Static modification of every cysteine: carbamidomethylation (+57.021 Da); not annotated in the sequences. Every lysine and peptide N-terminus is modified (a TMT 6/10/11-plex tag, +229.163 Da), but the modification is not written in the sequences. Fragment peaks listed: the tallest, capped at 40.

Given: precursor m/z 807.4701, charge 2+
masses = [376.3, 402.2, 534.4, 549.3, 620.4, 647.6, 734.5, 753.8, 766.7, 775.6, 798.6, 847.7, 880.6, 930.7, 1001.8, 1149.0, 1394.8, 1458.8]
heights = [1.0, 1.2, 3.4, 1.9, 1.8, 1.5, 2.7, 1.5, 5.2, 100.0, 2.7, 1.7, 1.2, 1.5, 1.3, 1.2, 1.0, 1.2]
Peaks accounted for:
  376.3 y1
  534.4 y3
  734.5 y5
  402.2 b2
  549.3 b3
  620.4 b4
  880.6 b6
  798.6 prec-H2O++
Rank 1: TAFAM(+15.99)LSLGTK - highly likely
Modifications: oxidation on M5 | Calculated monoisotopic mass: 1612.9264 Da | Bond coverage: 6 of 10 | Source protein: Alpha-1-antitrypsin (SERPINA1, P01009) | Position in protein: 83-93 | Species: Homo sapiens | Specificity: one end was not made by the enzyme | Residues the ladder does not order: T1-A2, M5-L6, S7-L8, G9-T10

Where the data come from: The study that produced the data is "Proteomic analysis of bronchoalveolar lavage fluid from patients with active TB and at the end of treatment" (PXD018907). The sample was taken from Homo sapiens. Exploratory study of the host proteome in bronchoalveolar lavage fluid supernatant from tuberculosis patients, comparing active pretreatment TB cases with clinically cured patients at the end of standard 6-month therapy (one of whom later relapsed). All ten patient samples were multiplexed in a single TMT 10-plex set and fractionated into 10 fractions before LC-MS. Conditions of this sample: material: bronchoalveolar lavage fluid supernatant; mixed groups: active TB pretreatment and end of treatment in one TMT set; extract: albumin and IgG depleted, C18 StageTip fractionated peptides; fraction: fraction 9. Proteolytic enzyme: trypsin. Fragment spectra were generated by CID and measured on Orbitrap Fusion Lumos. Low-resolution MS/MS; allow 0.5 m/z on fragment masses.